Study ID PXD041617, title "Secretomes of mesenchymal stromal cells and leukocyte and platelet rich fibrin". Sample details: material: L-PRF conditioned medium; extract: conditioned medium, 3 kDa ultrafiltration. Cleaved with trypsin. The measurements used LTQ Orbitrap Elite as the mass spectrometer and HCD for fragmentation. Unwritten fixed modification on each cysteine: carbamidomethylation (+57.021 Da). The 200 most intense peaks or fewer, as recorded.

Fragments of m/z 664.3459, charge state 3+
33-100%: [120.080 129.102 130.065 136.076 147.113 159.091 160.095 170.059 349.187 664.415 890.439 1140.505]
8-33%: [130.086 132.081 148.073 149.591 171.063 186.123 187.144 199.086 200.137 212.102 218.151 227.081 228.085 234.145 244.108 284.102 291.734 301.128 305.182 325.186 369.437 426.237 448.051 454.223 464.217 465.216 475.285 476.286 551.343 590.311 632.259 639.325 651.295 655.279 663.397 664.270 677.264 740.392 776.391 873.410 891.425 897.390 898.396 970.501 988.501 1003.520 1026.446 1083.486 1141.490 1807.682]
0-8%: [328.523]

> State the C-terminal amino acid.
It is lysine (K).

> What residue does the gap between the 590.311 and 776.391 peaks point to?
The difference is 186.080, which corresponds to tryptophan (W), residue mass 186.079.

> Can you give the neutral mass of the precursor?
It is 1990.016 Da, since (m/z − 1.00728) × 3 gives that value.

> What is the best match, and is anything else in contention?
GKPNLETFTLNWDGIASK
Match confidence: 0.99

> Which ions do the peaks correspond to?
120.080 (imm. F) | 129.102 (y1-H2O) | 130.086 (y1-NH3) | 147.113 (y1) | 159.091 (imm. W) | 186.123 (b2) | 234.145 (y2) | 305.182 (y3) | 325.186 (int PNL) | 475.285 (y5) | 476.286 (y5 iso1) | 590.311 (y6) | 740.392 (b7) | 776.391 (y7) | 873.410 (y8-NH3) | 890.439 (y8) | 970.501 (b9-H2O) | 988.501 (b9) | 1003.520 (y9)